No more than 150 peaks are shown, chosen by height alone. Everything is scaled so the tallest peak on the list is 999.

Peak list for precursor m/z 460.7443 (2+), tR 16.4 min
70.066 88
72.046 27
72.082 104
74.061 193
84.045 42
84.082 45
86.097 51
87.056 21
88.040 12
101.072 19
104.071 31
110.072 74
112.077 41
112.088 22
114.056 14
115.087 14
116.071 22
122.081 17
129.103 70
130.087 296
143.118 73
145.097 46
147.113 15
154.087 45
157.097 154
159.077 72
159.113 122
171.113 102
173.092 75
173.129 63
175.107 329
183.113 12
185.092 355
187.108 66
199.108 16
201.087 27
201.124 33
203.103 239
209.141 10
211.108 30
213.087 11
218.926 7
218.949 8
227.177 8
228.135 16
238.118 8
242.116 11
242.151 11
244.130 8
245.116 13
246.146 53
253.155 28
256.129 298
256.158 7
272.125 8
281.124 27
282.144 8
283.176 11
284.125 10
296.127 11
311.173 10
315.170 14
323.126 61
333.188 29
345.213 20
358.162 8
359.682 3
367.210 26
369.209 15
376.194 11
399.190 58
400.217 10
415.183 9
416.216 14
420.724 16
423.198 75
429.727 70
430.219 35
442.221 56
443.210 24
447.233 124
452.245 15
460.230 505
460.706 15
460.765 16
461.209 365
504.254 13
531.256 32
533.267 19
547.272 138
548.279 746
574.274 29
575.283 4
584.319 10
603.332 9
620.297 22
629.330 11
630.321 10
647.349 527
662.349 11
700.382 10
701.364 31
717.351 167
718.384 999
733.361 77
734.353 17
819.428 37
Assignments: 72.08 is immonium V, 74.06 is a1, 87.06 is immonium N, 112.09 is immonium R-17, 143.12 is int. AV-28, 145.10 is int. TA-28, 159.08 is int. SA, 171.11 is int. AV, 173.09 is int. TA, 173.13 is int. VT-28, 175.11 is a2, 183.11 is int. VT-18, 185.09 is b2-18, 201.12 is int. VT, 203.10 is b2, 246.15 is a3, 256.13 is b3-18, 315.17 is y6-18^2, 333.19 is y3, 447.23 is y4, 531.26 is y5-17, 548.28 is y5, 630.32 is y6-17, 647.35 is y6, 701.36 is y7-17, 718.38 is y7, 819.43 is y8
First choice: TTAVTNSAR
P(correct): 0.99
Other contenders: n/a
Modified residues: none
Formula: C36H65N13O15
Monoisotopic mass: 919.4723 Da
Intensity explained: 57%
Bond coverage: 6 of 8
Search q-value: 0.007
Measured neutral mass: 919.474 Da
Stretches of unproven order: S7-R9

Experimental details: The sample was obtained from Homo sapiens. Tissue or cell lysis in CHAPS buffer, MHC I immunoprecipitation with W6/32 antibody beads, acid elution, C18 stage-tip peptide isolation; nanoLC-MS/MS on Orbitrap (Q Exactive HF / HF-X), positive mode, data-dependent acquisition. Experimental condition: extract: MHC class I immunoprecipitated peptides. There was no protease digestion in this experiment.